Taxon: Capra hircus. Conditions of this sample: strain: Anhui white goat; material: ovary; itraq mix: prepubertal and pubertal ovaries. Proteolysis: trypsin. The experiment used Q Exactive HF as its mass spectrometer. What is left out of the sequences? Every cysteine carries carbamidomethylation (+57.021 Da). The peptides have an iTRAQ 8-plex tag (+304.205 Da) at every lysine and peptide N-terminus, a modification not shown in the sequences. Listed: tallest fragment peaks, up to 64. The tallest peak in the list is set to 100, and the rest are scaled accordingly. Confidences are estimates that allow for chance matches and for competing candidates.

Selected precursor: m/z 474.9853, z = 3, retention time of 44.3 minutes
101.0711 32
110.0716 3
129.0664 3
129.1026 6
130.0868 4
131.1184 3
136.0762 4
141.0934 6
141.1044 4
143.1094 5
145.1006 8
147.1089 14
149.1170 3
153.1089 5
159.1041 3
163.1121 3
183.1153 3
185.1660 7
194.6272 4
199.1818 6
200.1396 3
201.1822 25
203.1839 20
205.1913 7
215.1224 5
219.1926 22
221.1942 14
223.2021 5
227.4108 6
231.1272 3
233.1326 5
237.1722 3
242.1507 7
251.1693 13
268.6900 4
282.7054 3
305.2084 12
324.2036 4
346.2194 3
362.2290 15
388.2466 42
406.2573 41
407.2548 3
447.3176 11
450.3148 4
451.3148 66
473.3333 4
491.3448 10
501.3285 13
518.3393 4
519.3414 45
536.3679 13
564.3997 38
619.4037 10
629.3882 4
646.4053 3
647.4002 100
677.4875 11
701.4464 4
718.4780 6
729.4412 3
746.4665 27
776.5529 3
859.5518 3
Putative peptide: TLQVLIK
Confidence: good
Modified residues: only the fixed ones
Error: -6.3 ppm
Share of listed intensity explained: 54%
Observed mass: 1421.934 Da
Residues the ladder does not order: none
Peak identities: 101.0711: imm. Q; 242.1507: LQ internal; 282.7054: y2++; 406.2573: b1; 451.3148: y1; 491.3448: a2; 501.3285: b2-H2O; 519.3414: b2; 564.3997: y2; 619.4037: a3; 629.3882: b3-H2O; 647.4002: b3; 677.4875: y3; 718.4780: a4; 729.4412: b4-NH3; 746.4665: b4; 776.5529: y4; 859.5518: b5